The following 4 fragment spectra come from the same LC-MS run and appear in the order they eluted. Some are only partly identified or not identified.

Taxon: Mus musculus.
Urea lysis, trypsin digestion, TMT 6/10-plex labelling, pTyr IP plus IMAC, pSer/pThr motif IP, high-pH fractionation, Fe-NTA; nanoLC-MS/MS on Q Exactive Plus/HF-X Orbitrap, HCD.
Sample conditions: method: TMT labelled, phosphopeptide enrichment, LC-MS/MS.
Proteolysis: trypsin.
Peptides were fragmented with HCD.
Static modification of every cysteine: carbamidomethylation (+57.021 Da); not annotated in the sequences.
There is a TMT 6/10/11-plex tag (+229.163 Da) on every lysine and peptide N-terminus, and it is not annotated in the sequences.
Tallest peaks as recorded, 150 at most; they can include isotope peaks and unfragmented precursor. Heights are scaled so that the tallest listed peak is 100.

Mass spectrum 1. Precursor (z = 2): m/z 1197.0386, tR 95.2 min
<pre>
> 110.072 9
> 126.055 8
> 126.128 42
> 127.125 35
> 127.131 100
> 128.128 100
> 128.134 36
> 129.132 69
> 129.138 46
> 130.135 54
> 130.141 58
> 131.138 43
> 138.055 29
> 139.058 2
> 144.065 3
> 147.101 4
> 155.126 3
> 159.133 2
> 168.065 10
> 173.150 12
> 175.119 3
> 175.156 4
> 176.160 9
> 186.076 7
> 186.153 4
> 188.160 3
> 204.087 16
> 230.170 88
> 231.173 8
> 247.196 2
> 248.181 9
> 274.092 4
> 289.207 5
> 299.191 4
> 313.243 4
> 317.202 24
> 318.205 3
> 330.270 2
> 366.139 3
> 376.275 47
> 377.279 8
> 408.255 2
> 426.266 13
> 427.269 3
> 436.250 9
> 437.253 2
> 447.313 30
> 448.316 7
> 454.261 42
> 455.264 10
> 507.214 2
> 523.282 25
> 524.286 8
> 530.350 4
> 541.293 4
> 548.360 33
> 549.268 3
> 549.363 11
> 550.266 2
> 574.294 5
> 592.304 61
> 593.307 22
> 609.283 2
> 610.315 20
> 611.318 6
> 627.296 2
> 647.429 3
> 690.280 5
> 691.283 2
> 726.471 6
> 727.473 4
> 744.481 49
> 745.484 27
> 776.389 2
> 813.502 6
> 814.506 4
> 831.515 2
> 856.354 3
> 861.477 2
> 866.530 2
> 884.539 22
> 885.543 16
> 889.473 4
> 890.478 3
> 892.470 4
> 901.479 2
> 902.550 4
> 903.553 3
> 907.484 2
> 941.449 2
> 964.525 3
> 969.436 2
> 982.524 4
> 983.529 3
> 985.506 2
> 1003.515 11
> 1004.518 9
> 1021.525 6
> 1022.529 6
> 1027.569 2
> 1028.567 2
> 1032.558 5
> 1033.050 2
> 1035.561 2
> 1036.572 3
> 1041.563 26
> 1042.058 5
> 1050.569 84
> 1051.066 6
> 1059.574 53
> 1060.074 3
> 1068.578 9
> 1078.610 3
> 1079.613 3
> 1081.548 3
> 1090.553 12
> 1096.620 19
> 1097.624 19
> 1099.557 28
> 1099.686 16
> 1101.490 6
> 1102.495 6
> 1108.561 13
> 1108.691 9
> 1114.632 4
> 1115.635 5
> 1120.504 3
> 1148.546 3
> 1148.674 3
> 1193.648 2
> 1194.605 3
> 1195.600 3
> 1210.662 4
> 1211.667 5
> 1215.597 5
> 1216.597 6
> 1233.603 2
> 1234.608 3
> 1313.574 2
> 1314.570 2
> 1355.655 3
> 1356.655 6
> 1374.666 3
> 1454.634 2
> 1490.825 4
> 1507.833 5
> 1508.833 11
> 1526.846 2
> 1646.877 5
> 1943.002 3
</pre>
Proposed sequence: SHSS[+79.9663]PS[+79.9663]LNPDAS[+79.9663]PVTAK - 90%; else SHS[+79.9663]S[+79.9663]PSLNPDAS[+79.9663]PVTAK - 5%
Same sequence; the site is what is uncertain.
Protein match: PH and SEC7 domain-containing protein 3 (Psd3, Q2PFD7)
Species: Mus musculus
Order not fixed by the main ion series: S4-N8, P9-D10, A11-S12
Fragment assignments for the first candidate: 376.275: y1+ | 447.313: y2+ | 548.360: y3+ | 647.429: y4+ | 744.481: y5+ | 982.524: y7+ | 1194.605: y9+ | 317.202: b1+ | 454.261: b2+ | 541.293: b3+ | 530.350: y3-H2O+ | 726.471: y5-H2O+ | 813.502: y6-H3PO4+ | 884.539: y7-H3PO4+ | 1096.620: y9-H3PO4+ | 1210.662: y10-H3PO4+ | 436.250: b2-H2O+ | 523.282: b3-H2O+ | 610.315: b4-H3PO4+ | 690.280: b4-H2O+ | 1101.490: b8-H3PO4+ | 1313.574: b10-H3PO4+ | 289.207: a1+ | 426.266: a2+ | 110.072: imm(H) | 230.170: tag ion | 126.128: tag reporter | 127.125: tag reporter | 127.131: tag reporter | 128.128: tag reporter | 128.134: tag reporter | 129.132: tag reporter | 129.138: tag reporter | 130.135: tag reporter | 130.141: tag reporter | 131.138: tag reporter | 231.173: tag ion isotope | 318.205: b1+ isotope | 377.279: y1+ isotope | 427.269: a2+ isotope | 437.253: b2-H2O+ isotope | 448.316: y2+ isotope | 455.264: b2+ isotope | 524.286: b3-H2O+ isotope | 549.363: y3+ isotope | 611.318: b4-H3PO4+ isotope | 691.283: b4-H2O+ isotope | 727.473: y5-H2O+ isotope | 745.484: y5+ isotope | 814.506: y6-H3PO4+ isotope | 885.543: y7-H3PO4+ isotope | 983.529: y7+ isotope | 1097.624: y9-H3PO4+ isotope | 1102.495: b8-H3PO4+ isotope | 1195.600: y9+ isotope | 1211.667: y10-H3PO4+ isotope | 1314.570: b10-H3PO4+ isotope

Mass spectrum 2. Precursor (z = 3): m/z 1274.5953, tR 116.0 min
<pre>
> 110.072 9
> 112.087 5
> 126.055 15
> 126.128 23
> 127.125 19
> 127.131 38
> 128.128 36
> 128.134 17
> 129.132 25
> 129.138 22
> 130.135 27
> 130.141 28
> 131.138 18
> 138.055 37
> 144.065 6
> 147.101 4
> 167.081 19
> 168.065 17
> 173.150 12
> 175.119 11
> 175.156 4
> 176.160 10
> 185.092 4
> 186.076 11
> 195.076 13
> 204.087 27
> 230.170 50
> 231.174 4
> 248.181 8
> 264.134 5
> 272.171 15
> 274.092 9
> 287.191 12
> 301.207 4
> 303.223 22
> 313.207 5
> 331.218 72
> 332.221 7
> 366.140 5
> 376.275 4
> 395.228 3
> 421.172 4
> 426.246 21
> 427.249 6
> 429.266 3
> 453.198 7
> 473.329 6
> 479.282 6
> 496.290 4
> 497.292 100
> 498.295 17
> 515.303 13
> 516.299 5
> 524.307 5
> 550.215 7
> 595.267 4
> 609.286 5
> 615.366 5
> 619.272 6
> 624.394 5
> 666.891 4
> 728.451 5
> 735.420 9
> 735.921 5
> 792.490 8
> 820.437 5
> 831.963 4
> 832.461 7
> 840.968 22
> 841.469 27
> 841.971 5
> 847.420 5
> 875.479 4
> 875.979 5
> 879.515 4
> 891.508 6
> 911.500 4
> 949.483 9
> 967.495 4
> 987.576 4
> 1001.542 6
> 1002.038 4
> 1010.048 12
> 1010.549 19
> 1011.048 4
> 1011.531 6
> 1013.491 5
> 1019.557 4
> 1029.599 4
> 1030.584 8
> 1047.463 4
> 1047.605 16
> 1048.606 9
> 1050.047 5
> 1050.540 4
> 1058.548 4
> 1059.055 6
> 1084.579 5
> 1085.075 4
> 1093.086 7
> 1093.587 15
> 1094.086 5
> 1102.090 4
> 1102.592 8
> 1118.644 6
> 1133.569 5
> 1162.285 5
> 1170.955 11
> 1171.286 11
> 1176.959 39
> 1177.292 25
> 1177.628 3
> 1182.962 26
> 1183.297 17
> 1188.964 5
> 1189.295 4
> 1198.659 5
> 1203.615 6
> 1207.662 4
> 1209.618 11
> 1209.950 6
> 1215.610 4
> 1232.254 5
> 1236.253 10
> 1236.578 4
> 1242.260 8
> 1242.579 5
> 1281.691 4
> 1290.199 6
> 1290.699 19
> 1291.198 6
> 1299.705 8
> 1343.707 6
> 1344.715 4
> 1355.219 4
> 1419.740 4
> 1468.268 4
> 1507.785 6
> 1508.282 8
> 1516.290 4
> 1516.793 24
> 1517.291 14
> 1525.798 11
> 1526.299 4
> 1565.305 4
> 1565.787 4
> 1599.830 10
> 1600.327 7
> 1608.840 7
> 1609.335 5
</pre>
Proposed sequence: TPS[+79.9663]PPEEPSPLPS[+79.9663]PTAS[+79.9663]PNHTLAPASPAPVRPR - 70%; else TPSPPEEPS[+79.9663]PLPS[+79.9663]PTAS[+79.9663]PNHTLAPASPAPVRPR - 20%
Same sequence; the site is what is uncertain.
Fragment assignments for the first candidate: 175.119: y1+ | 272.171: y2+ | 624.394: y5+ | 792.490: y7+ | 879.515: y8+ | 1047.605: y10+ | 524.307: y10++ | 1118.644: y11+ | 666.891: y13++ | 735.420: y14++ | 840.968: y16++ | 331.218: b1+ | 595.267: b3+ | 1047.463: b7+ | 1029.599: y10-H2O+ | 1030.584: y10-NH3+ | 515.303: y10-H2O++ | 831.963: y16-H2O++ | 832.461: y16-NH3++ | 875.479: y17-H3PO4++ | 1010.048: y20-H3PO4++ | 497.292: b3-H3PO4+ | 820.437: b6-H3PO4+ | 949.483: b7-H3PO4+ | 1133.569: b9-H3PO4+ | 1343.707: b11-H3PO4+ | 303.223: a1+ | 395.228: PSPL internal | 453.198: PPEE internal | 110.072: imm(H) | 112.087: imm(R-NH3) | 230.170: tag ion | 126.128: tag reporter | 127.125: tag reporter | 127.131: tag reporter | 128.128: tag reporter | 128.134: tag reporter | 129.132: tag reporter | 129.138: tag reporter | 130.135: tag reporter | 130.141: tag reporter | 131.138: tag reporter | 231.174: tag ion isotope | 332.221: b1+ isotope | 498.295: b3-H3PO4+ isotope | 735.921: y14++ isotope | 841.469: y16++ isotope | 841.971: y16++ 2nd isotope | 875.979: y17-H3PO4++ isotope | 1010.549: y20-H3PO4++ isotope | 1011.048: y20-H3PO4++ 2nd isotope | 1048.606: y10+ isotope | 1344.715: b11-H3PO4+ isotope

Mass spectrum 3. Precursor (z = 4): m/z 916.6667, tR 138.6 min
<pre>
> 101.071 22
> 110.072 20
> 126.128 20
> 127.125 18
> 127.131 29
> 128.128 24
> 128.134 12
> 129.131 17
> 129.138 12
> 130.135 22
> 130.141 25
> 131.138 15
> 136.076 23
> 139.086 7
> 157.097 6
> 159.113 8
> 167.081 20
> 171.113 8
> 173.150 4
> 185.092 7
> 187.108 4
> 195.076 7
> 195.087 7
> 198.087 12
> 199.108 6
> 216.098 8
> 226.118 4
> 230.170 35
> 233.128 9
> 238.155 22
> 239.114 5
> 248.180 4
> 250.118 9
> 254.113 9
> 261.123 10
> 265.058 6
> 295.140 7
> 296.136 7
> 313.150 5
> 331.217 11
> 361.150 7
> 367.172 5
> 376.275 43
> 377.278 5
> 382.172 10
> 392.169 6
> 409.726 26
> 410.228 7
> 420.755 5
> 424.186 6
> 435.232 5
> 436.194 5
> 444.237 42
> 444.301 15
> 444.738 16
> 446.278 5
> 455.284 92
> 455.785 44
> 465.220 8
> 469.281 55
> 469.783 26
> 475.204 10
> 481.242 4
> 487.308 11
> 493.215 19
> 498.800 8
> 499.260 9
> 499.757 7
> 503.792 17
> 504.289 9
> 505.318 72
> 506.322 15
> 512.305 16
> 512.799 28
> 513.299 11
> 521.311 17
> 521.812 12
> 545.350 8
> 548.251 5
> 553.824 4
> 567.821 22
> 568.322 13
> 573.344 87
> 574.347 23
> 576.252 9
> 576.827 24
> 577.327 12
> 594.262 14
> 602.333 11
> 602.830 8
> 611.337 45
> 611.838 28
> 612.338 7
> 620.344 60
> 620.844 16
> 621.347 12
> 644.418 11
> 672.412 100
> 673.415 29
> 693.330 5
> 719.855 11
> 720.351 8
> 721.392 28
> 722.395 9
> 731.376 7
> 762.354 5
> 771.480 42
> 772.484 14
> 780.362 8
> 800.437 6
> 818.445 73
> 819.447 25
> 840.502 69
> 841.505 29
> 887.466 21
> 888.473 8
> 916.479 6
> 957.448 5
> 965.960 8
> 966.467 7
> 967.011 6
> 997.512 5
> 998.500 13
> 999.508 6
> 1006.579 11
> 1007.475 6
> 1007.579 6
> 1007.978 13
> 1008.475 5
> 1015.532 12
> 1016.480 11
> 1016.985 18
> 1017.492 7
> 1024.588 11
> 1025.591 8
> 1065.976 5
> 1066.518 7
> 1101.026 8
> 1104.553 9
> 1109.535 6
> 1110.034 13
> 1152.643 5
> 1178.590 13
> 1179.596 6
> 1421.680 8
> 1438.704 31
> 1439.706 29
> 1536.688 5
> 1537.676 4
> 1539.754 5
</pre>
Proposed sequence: TLEVVS[+79.9663]PSQSVTGS[+79.9663]AGHTPYYQS[+79.9663]PTDEK - 30%; else TLEVVS[+79.9663]PSQS[+79.9663]VTGSAGHTPYYQS[+79.9663]PTDEK - 30%; else TLEVVS[+79.9663]PSQSVT[+79.9663]GSAGHTPYYQS[+79.9663]PTDEK - 20%; else TLEVVS[+79.9663]PSQSVTGSAGHT[+79.9663]PYYQS[+79.9663]PTDEK - 10%
Same sequence; the site is what is uncertain.
Protein match: Microtubule-associated protein 1B (Map1b, P14873)
Species: Mus musculus
Fragment assignments for the first candidate: 376.275: y1+ | 505.318: y2+ | 620.344: y3+ | 721.392: y4+ | 818.445: y5+ | 409.726: y5++ | 1536.688: y10+ | 331.217: b1+ | 444.301: b2+ | 573.344: b3+ | 672.412: b4+ | 771.480: b5+ | 487.308: y2-H2O+ | 602.333: y3-H2O+ | 800.437: y5-H2O+ | 887.466: y6-H3PO4+ | 444.237: y6-H3PO4++ | 1015.532: y7-H3PO4+ | 548.251: y7-H2O++ | 1178.590: y8-H3PO4+ | 1438.704: y10-H3PO4+ | 719.855: y10-H3PO4++ | 1539.754: y11-H3PO4+ | 840.502: b6-H3PO4+ | 1024.588: b8-H3PO4+ | 1104.553: b8-H2O+ | 1152.643: b9-H3PO4+ | 545.350: a3+ | 644.418: a4+ | 157.097: PS-CO internal | 159.113: SV-CO internal | 167.081: PS-H2O internal | 171.113: TP-CO internal | 185.092: PS internal | 187.108: SV internal | 195.087: GH internal | 198.087: SQ-H2O internal | 199.108: TP internal | 216.098: SQ internal | 233.128: PY-CO internal | 239.114: HT internal | 261.123: PY internal | 265.058: S[+79.9663]P internal | 295.140: PSQ-H2O internal | 296.136: GHT internal | 313.150: PSQ internal | 367.172: AGHT internal | 424.186: PYY internal | 101.071: imm(Q) | 110.072: imm(H) | 136.076: imm(Y) | 230.170: tag ion | 126.128: tag reporter | 127.125: tag reporter | 127.131: tag reporter | 128.128: tag reporter | 128.134: tag reporter | 129.131: tag reporter | 129.138: tag reporter | 130.135: tag reporter | 130.141: tag reporter | 131.138: tag reporter | 377.278: y1+ isotope | 410.228: y5++ isotope | 444.738: y6-H3PO4++ isotope | 506.322: y2+ isotope | 574.347: b3+ isotope | 621.347: y3+ isotope | 673.415: b4+ isotope | 720.351: y10-H3PO4++ isotope | 722.395: y4+ isotope | 772.484: b5+ isotope | 819.447: y5+ isotope | 841.505: b6-H3PO4+ isotope | 888.473: y6-H3PO4+ isotope | 1025.591: b8-H3PO4+ isotope | 1179.596: y8-H3PO4+ isotope | 1439.706: y10-H3PO4+ isotope

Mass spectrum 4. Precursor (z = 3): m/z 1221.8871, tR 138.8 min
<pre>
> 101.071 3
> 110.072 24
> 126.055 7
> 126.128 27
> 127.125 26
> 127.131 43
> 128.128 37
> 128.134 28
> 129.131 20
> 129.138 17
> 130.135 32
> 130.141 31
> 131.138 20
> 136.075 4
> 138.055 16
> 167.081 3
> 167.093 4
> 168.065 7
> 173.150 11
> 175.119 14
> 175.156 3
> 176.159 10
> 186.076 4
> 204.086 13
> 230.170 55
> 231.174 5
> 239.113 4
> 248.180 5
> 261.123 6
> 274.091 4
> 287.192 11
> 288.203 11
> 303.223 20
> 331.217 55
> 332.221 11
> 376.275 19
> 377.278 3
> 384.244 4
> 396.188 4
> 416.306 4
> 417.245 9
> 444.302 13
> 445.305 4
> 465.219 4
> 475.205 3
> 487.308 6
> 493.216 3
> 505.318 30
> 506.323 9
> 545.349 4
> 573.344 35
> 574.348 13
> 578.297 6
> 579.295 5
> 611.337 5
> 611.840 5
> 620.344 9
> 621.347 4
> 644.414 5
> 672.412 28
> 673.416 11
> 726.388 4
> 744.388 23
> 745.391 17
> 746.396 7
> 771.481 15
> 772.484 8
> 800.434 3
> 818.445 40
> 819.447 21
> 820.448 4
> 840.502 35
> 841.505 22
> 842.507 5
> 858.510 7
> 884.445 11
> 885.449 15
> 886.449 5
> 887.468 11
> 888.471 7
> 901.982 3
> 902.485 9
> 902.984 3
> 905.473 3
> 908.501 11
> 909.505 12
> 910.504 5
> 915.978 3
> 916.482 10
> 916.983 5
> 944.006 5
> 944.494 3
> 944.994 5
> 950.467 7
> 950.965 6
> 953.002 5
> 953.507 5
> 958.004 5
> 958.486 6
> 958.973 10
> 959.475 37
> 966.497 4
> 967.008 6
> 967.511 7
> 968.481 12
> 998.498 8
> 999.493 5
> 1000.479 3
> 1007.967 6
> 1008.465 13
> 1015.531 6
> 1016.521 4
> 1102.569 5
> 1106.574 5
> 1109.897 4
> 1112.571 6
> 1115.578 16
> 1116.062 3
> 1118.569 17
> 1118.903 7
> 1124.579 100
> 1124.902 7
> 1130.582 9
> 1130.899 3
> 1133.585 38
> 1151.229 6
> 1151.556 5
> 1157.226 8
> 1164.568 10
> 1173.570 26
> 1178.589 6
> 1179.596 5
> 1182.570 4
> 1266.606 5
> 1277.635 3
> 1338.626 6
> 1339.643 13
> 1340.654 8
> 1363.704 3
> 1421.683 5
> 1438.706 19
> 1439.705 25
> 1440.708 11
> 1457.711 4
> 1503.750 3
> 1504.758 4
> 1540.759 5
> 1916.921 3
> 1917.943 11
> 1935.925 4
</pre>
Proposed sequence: TLEVVSPS[+79.9663]QS[+79.9663]VTGSAGHTPYYQS[+79.9663]PTDEK - 60%; else TLEVVSPS[+79.9663]QSVT[+79.9663]GSAGHTPYYQS[+79.9663]PTDEK - 30%; else TLEVVSPSQS[+79.9663]VT[+79.9663]GSAGHTPYYQS[+79.9663]PTDEK - 5%
Same sequence; the site is what is uncertain.
Protein match: Microtubule-associated protein 1B (Map1b, P14873)
Species: Mus musculus
Fragment assignments for the first candidate: 376.275: y1+ | 505.318: y2+ | 620.344: y3+ | 818.445: y5+ | 331.217: b1+ | 444.302: b2+ | 573.344: b3+ | 672.412: b4+ | 771.481: b5+ | 858.510: b6+ | 487.308: y2-H2O+ | 800.434: y5-H2O+ | 887.468: y6-H3PO4+ | 1015.531: y7-H3PO4+ | 1178.589: y8-H3PO4+ | 1438.706: y10-H3PO4+ | 840.502: b6-H2O+ | 303.223: a1+ | 416.306: a2+ | 545.349: a3+ | 644.414: a4+ | 101.071: imm(Q) | 110.072: imm(H) | 136.075: imm(Y) | 230.170: tag ion | 126.128: tag reporter | 127.125: tag reporter | 127.131: tag reporter | 128.128: tag reporter | 128.134: tag reporter | 129.131: tag reporter | 129.138: tag reporter | 130.135: tag reporter | 130.141: tag reporter | 131.138: tag reporter | 231.174: tag ion isotope | 332.221: b1+ isotope | 377.278: y1+ isotope | 445.305: b2+ isotope | 506.323: y2+ isotope | 574.348: b3+ isotope | 621.347: y3+ isotope | 673.416: b4+ isotope | 772.484: b5+ isotope | 819.447: y5+ isotope | 820.448: y5+ 2nd isotope | 841.505: b6-H2O+ isotope | 842.507: b6-H2O+ 2nd isotope | 888.471: y6-H3PO4+ isotope | 1179.596: y8-H3PO4+ isotope | 1439.705: y10-H3PO4+ isotope | 1440.708: y10-H3PO4+ 2nd isotope